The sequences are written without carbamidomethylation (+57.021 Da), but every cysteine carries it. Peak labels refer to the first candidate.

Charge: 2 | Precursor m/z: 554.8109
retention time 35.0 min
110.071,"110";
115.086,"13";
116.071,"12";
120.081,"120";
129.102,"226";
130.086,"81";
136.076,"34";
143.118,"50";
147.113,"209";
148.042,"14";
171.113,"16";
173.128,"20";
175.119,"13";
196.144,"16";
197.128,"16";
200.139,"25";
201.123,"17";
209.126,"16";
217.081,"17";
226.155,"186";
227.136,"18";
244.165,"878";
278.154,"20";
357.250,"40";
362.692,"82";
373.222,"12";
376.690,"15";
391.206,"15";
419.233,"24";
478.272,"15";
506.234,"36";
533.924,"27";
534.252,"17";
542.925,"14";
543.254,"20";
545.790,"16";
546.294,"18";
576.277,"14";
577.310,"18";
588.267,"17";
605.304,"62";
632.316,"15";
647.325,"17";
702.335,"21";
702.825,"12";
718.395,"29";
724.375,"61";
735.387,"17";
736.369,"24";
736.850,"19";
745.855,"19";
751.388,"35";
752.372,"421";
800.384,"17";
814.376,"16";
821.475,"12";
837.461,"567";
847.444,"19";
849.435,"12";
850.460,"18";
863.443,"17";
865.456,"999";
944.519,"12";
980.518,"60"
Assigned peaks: 147.113 [y1], 244.165 [y2], 357.250 [y3], 391.206 [b3], 506.234 [b4], 605.304 [b5], 752.372 [b6], 376.690 [b6++], 865.456 [b7], 129.102 [y1-H2O], 130.086 [y1-NH3], 226.155 [y2-H2O], 227.136 [y2-NH3], 944.519 [y8-NH3], 847.444 [b7-H2O], 577.310 [a5], 724.375 [a6], 837.461 [a7], 546.294 [precursor-NH3++], 120.081 [imm. F]
Call: FSRDVFLPK
Estimated confidence: firm
Modified residues: none
Formula: C53H81N13O13
Error: -0.4 ppm
Share of listed intensity explained: 80%
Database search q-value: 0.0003
Precursor neutral mass: 1107.607 Da

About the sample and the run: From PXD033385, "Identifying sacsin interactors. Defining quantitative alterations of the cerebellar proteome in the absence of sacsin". The study's record names Homo sapiens and Mus musculus. Conditions of this sample: strain: C57BL/6; material: cerebellum; genotype: Sacs knockout; extract: whole tissue lysate (8 M urea); method: Orbitrap Exploris 480. The sample was digested using trypsin. Fragmentation by HCD.